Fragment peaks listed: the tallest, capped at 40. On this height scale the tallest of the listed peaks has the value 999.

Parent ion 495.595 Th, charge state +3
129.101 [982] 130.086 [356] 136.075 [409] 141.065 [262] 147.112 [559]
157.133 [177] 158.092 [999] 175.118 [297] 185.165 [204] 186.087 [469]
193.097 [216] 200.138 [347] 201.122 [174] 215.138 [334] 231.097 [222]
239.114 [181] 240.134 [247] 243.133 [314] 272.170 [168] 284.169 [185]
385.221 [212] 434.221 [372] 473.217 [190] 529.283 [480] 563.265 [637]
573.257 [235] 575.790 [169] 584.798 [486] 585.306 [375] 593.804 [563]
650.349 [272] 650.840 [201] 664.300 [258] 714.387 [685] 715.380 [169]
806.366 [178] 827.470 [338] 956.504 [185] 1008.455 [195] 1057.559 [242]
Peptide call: no peptide assigned

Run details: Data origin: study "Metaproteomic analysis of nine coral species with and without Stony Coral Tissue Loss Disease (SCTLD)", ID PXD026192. Proteolysis: trypsin. The mass spectrometer was Orbitrap Fusion Lumos.